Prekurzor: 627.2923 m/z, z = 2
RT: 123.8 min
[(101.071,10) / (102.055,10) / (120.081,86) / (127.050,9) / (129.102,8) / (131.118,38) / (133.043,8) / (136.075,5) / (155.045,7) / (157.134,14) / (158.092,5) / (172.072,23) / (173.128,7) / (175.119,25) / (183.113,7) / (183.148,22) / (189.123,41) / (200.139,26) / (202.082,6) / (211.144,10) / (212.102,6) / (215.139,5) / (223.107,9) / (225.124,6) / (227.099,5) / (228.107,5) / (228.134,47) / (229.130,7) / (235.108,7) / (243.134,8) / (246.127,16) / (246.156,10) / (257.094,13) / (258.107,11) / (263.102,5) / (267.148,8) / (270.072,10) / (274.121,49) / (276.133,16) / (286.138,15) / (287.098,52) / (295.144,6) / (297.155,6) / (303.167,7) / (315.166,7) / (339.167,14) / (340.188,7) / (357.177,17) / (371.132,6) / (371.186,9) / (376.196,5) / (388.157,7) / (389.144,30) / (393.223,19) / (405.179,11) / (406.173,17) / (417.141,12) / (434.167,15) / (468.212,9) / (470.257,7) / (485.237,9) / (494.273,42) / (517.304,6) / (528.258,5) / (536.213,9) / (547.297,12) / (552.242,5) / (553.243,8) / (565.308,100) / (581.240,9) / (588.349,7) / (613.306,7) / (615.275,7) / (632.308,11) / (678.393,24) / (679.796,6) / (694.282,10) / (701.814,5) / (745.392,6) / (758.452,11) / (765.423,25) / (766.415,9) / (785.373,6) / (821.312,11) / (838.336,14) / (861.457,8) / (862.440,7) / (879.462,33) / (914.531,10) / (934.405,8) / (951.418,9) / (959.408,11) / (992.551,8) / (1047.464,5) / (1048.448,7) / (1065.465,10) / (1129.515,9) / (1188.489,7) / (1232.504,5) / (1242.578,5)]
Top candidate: GNDFFQELNLG (99%)
Bond coverage: 7 of 10
Precursor neutral mass: 1252.570 Da
Order taken from the database: G1-N2, Q6-E7, L10-G11
Peak identities: 101.071 is immonium Q | 102.055 is immonium E | 120.081 is immonium F | 155.045 is b(2)-NH3 | 172.072 is b(2) | 189.123 is y(2) | 270.072 is b(3)-NH3 | 286.138 is y(3)-NH3 | 287.098 is b(3) | 303.167 is y(3) | 339.167 is int ELN-H2O | 357.177 is int ELN | 405.179 is int FQE | 406.173 is a(4) | 417.141 is b(4)-NH3 | 434.167 is b(4) | 485.237 is int QELN | 552.242 is int FFQE | 553.243 is a(5) | 581.240 is b(5) | 821.312 is b(7)-NH3 | 838.336 is b(7) | 951.418 is b(8) | 1047.464 is b(9)-H2O | 1065.465 is b(9)

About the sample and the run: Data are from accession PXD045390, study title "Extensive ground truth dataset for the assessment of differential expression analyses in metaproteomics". Proteolysis: trypsin. The measurements used Orbitrap Exploris 480 as the mass spectrometer and HCD for fragmentation.